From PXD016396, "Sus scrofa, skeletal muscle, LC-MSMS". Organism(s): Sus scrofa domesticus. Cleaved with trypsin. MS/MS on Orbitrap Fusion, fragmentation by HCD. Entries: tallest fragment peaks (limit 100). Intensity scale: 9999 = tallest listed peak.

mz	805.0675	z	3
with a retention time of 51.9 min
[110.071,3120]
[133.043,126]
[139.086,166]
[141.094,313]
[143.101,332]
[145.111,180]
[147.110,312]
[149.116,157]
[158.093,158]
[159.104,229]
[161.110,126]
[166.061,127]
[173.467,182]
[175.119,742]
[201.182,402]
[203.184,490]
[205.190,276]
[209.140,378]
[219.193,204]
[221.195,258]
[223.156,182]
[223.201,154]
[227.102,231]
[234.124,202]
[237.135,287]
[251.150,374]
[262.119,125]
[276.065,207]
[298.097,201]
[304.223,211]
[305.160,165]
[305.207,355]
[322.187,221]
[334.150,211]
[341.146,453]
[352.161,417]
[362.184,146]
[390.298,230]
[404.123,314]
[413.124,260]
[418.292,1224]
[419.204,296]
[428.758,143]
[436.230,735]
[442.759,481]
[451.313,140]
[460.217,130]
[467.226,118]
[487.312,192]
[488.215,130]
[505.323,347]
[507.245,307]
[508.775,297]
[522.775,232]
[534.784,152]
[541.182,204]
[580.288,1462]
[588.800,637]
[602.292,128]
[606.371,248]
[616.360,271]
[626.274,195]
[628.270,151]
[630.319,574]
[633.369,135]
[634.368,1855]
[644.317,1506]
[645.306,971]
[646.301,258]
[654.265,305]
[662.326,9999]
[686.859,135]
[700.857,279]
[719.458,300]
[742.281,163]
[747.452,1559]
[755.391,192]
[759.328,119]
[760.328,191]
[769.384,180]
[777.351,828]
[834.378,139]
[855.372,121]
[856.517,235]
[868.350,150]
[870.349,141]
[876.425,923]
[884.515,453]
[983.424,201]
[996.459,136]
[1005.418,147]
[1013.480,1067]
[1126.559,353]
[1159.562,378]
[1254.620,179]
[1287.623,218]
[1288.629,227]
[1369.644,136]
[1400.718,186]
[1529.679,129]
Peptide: [iTRAQ8plex]-LSELHC[Carbamidomethyl]DQLHVDPENFR
Confidence in the match: 99%
Mods: an iTRAQ 8-plex tag on the N-terminus and carbamidomethylation on C6
Molecular formula: C97[13C]7H161N30[15N]O33S
Calculated mass: 2412.1799 Da
Backbone bonds with an ion: 15 of 16
Precursor neutral mass: 2412.181 Da
Stretches of unproven order: P13-E14
Annotated peaks: imm H (110.071), imm C(cam) (133.043), y1-17 (158.093), y1 (175.119), internal-HV-28 (209.140), internal-LH-28 (223.156), internal-PE (227.102), internal-NF-28 (234.124), internal-HV (237.135), internal-LH (251.150), internal-NF (262.119), internal-C[Carbamidomethyl]D (276.065), internal-HC[Carbamidomethyl] (298.097), y2-17 (305.160), y2 (322.187), internal-PEN (341.146), internal-HVD (352.161), a1 (390.298), internal-C[Carbamidomethyl]DQ (404.123), internal-HC[Carbamidomethyl]D (413.124), b1 (418.292), y3-17 (419.204), y3 (436.230), b5^2+ (442.759), internal-SELH (467.226), b2-18 (487.312), internal-PENF (488.215), b2 (505.323), y8^2+ (507.245), b6^2+ (522.775), internal-HC[Carbamidomethyl]DQ (541.182), b7^2+ (580.288), a3 (606.371), b3-18 (616.360), b3 (634.368), b8^2+ (644.317), y5-17 (645.306), y5 (662.326), b9^2+ (700.857), a4 (719.458), b4 (747.452), y6-18 (759.328), y6-17 (760.328), b10^2+ (769.384), y6 (777.351), a5 (856.517), y7 (876.425), b5 (884.515), y8-17 (996.459), y8 (1013.480), y9 (1126.559), b7 (1159.562), y10 (1254.620), b8 (1287.623), b8 isotope (1288.629), y11 (1369.644), b9 (1400.718), y12 (1529.679)